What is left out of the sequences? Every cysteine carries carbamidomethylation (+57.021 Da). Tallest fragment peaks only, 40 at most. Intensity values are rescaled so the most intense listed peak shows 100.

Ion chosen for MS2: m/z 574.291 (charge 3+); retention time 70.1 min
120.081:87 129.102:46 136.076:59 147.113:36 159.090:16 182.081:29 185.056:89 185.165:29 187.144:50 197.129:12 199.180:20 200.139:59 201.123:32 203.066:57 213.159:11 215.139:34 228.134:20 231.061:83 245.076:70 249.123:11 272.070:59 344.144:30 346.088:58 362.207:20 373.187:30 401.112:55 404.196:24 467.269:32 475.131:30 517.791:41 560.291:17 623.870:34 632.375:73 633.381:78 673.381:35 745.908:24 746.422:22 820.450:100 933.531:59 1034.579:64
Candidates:
1. DDDEVLTIFLRPCK (very high)
Elemental formula: C75H121N19O25S
Calculated monoisotopic mass: 1719.8502 Da
Bonds covered: 10 of 13
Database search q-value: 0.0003
Neutral mass: 1719.851 Da
Labelled peaks: immonium F (120.081), y1-H2O (129.102), y1 (147.113), int VL-CO (185.165), int LT-CO (187.144), int LT-H2O (197.129), a2 (203.066), int VL (213.159), int LT (215.139), b2 (231.061), int DE (245.076), int DEV (344.144), b3 (346.088), int TIF (362.207), y3 (404.196), y7(2+) (467.269), b4 (475.131), y8(2+) (517.791), y4 (560.291), y10(2+) (623.870), y5 (673.381), y12(2+) (745.908), y6 (820.450), y7 (933.531), y8 (1034.579)

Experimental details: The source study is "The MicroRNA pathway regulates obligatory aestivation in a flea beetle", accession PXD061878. The material is from Psylliodes chrysocephalus. The sample: material: whole body, adult females (pool of 4). The protease here was trypsin. The peptide ions were fragmented by HCD; the mass spectrometer was Q Exactive.